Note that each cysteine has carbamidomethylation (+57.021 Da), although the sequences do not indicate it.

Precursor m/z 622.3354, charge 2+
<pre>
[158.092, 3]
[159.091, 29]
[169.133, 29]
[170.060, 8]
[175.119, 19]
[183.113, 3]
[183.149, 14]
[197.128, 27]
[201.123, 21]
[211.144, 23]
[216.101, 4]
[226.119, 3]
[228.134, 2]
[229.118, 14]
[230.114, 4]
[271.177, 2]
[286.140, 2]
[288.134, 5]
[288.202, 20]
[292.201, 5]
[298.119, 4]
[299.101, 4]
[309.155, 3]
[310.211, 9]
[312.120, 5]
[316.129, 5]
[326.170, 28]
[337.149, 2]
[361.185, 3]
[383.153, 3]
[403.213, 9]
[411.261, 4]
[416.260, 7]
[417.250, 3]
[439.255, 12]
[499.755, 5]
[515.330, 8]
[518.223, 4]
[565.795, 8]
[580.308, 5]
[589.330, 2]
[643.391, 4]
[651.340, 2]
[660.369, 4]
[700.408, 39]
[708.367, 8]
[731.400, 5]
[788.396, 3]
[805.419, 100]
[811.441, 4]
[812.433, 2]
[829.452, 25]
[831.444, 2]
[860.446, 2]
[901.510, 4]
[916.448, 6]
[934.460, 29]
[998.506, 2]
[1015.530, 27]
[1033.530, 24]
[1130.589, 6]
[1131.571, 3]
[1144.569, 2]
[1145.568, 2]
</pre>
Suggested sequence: LPVEPGAYEIR (secure)
Mods: none | Calculated monoisotopic mass: 1242.6608 Da | Bond coverage: 9 of 10 | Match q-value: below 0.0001 | Precursor neutral mass: 1242.656 Da
Explained peaks:
158.092: y1-NH3
169.133: internal-PV-CO
175.119: y1
183.149: a2
197.128: internal-PV
211.144: b2
226.119: internal-PGA
271.177: y2-NH3
288.202: y2
292.201: b3-H2O
310.211: b3
326.170: internal-PVE
403.213: y7^2
411.261: a4
439.255: b4
518.223: internal-PGAYE
565.795: y10^2
580.308: y4
651.340: y5
708.367: y6
788.396: y7-NH3
805.419: y7
916.448: y8-H2O
934.460: y8
1033.530: y9
1130.589: y10
Further peaks fit a co-eluting peptide: VEWEGQVQLR (2+, m/z 622.32): b2 229.118, y3 416.260, y4 515.330, y5 643.391, y6 700.408, y7 829.452, y8 1015.530, y9 1144.569

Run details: The study covers Alteromonas macleodii and Ruegeria pomeroyi DSS-3. Digestion was done with trypsin. What were the spectra measured on? Orbitrap Fusion.